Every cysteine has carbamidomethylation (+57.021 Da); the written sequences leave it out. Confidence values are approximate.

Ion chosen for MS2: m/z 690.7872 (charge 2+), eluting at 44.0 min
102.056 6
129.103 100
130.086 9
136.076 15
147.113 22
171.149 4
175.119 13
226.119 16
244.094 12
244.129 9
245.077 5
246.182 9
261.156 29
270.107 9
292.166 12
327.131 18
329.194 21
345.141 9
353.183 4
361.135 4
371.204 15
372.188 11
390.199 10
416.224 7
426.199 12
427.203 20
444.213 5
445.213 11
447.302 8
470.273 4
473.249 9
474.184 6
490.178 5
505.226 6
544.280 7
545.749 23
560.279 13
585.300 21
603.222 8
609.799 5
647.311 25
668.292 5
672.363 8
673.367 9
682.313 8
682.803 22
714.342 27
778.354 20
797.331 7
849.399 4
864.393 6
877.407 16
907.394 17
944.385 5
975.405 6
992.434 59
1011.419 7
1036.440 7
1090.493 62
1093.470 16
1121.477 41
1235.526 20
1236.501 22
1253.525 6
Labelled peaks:
  102.056 imm. E
  175.119 y1+
  270.107 b3-H2O+
  327.131 b4-H2O+
  329.194 y3+
  345.141 b4+
  361.135 internal SSGE
  416.224 y4+
  473.249 y5+
  474.184 b5+
  560.279 y6+
  603.222 b6+
  647.311 y7+
  778.354 y8+
  907.394 y9+
  1036.440 y10+
  1093.470 y11+
Candidate: (ac)-ASSGEEMSSGSPGR (prob. 0.99)
Modified residues: acetylation on the N-terminus; Calculated mass: 1379.5623 Da; Matched intensity: 22%; Backbone bonds with an ion: 10 of 13; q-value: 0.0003; Protein's organism: Gallus gallus; Measured neutral mass: 1379.560 Da
Further peaks fit a co-eluting peptide: RVDVDEYDENK (2+, m/z 691.31): y1+ 147.113, y2+ 261.156, b3+ 371.204, y3+ 390.199, b4+ 470.273, y4+ 505.226, b5+ 585.300, y5+ 668.292, b6+ 714.342, y6+ 797.331, b7+ 877.407, b8+ 992.434, b9+ 1121.477, b10+ 1235.526

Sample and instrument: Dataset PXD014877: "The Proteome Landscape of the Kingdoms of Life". Sample details: organism: Gallus gallus; fraction: high-pH fraction 7. Proteins were cut into peptides with trypsin. The instrument in this experiment was Q Exactive; ions were fragmented by HCD.